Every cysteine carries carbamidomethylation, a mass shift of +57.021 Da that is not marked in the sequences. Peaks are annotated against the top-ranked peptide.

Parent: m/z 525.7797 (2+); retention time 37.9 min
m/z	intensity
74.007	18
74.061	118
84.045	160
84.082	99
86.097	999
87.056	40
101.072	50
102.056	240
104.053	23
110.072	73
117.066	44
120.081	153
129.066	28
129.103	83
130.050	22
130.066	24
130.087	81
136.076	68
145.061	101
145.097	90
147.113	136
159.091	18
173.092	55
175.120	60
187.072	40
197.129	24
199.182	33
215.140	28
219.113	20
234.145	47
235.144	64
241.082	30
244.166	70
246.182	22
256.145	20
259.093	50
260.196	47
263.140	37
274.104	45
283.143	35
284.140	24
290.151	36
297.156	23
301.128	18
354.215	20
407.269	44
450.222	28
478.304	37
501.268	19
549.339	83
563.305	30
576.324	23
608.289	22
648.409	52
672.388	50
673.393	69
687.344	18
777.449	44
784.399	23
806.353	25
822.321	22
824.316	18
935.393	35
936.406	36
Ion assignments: y1+ (147.113) | y2+ (260.196) | y3+ (407.269) | y4+ (478.304) | y5+ (549.339) | y6+ (648.409) | y7+ (777.449) | b2+ (145.061) | b3+ (274.104) | y1-H2O+ (129.103) | y1-NH3+ (130.087) | a2+ (117.066) | internal GE (187.072) | internal AF (219.113) | internal EE-H2O (241.082) | internal EE (259.093) | internal AAF (290.151) | imm. E-H2O (84.045) | imm. K-NH3 (84.082) | imm. L/I (86.097) | imm. E (102.056) | imm. F (120.081)
Putative peptide: SGEEVAAFIK 0.99
PTMs: none | Monoisotopic mass: 1049.5393 Da | Error: +5.3 ppm | Explained intensity: 63% | Backbone bonds with an ion: 8 of 9 | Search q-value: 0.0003

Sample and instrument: Protein digestion was performed with trypsin. Precursors were fragmented using HCD.